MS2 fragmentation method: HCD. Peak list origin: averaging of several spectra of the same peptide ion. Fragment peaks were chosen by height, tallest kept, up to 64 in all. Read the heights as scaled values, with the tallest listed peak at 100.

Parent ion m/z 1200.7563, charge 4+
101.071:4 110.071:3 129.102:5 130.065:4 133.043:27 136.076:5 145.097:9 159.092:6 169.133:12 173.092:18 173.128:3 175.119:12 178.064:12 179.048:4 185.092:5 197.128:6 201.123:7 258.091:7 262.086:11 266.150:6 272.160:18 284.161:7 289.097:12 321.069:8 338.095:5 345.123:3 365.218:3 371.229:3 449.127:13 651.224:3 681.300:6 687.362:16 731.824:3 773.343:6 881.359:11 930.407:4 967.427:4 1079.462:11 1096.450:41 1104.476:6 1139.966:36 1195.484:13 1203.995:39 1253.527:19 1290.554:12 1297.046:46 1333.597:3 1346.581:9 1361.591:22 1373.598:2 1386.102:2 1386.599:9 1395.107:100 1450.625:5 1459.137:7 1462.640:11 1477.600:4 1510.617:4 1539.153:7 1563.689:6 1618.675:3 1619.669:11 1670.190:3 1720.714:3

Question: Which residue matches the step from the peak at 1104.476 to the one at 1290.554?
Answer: Measured gap 186.078 versus residue mass 186.079: a match to tryptophan (W).

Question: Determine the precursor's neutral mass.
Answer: Result 4798.996 Da; calc: (m/z − 1.00728) × 4.

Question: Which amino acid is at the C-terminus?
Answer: The residue is arginine (R).

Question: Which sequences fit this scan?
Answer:
#1 TAVVC(+57.02)RPC(+57.02)C(+57.02)WATTC(+57.02)C(+57.02)QPVSVQSPC(+57.02)C(+57.02)RPPC(+57.02)GQPTPC(+57.02)STTC(+57.02)R - 0.99

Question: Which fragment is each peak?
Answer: 101.071: imm Q, 133.043: imm C(cam), 145.097: a2, 159.092: imm W, 169.133: int PV-CO, 173.092: b2, 175.119: y1, 185.092: int SP, 197.128: int PV, 258.091: int PC(+57.02), 262.086: int TC(+57.02), 266.150: int PVS-H2O, 272.160: b3, 284.161: int PVS, 289.097: int C(+57.02)Q, 321.069: int C(+57.02)C(+57.02), 345.123: int SPC(+57.02), 371.229: b4, 449.127: int C(+57.02)C(+57.02)Q, 681.300: b11^2+, 687.362: b6, 731.824: b12^2+, 773.343: b13-H2O^2+, 881.359: y7, 930.407: y24^3+, 1079.462: y9, 1096.450: y18^2+, 1104.476: b9, 1139.966: y19^2+, 1195.484: y20-NH3^2+, 1203.995: y20^2+, 1253.527: y21^2+, 1290.554: b10, 1297.046: y22^2+, 1333.597: a11, 1346.581: y23^2+, 1361.591: b11, 1386.102: y24-H2O^2+, 1386.599: y24-NH3^2+, 1395.107: y24^2+, 1450.625: y25-NH3^2+, 1459.137: y25^2+, 1462.640: b12, 1539.153: y26^2+, 1563.689: b13, 1618.675: y14

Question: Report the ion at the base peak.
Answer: The identity of the m/z 1395.107 peak is y24^2+: the last 24 residues (PVSVQSPCCRPPCGQPTPCSTTCR), charge 2+.

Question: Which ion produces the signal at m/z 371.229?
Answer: The ion at m/z 371.229 is b4, corresponding to the first 4 residues (TAVV), charge 1+.

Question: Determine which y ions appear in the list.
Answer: y1, y7, y9, y14, y18, y19, y20, y21, y22, y23, y24, y25 and y26.

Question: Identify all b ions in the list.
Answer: b2, b3, b4, b6, b9, b10, b11, b12 and b13.